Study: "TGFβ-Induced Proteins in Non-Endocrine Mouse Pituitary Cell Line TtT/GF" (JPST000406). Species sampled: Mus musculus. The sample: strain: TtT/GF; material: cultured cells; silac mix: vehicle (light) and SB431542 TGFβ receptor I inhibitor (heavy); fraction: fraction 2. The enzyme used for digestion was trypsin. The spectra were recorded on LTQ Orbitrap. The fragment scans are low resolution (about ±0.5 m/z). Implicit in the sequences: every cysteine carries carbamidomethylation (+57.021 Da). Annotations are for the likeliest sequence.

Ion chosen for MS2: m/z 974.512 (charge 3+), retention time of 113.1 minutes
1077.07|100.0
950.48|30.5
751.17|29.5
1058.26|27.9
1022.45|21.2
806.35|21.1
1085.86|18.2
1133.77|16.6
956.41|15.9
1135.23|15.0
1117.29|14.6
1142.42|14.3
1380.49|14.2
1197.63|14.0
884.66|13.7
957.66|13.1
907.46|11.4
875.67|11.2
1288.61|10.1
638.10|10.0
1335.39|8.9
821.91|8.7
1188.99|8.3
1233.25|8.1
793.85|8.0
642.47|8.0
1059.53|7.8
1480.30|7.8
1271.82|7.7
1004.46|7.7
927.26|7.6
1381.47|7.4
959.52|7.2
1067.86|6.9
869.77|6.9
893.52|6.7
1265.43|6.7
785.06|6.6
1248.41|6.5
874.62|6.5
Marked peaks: y8+ = 806.35 | y9+ +T = 907.46 | y10+ +D = 1022.45 | y21++ = 1085.86 | y22++ +L = 1142.42 | b5+ = 638.10 | b6+ +L = 751.17 | b9+ +PNP = 1059.53 | b14++ = 793.85 | b17++ +SII = 950.48 | b19++ +DT = 1058.26 | y10-H2O+ = 1004.46 | y21-H2O++ = 1077.07 | y23-H2O++ = 1197.63 | y24-H2O++ = 1233.25
Top hit: FMCAQLPNPVLDSISIIDTPGILSGEK[+6.0201]
Conf.: 90%
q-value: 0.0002; Species: Mus musculus; Measured neutral mass: 2920.514 Da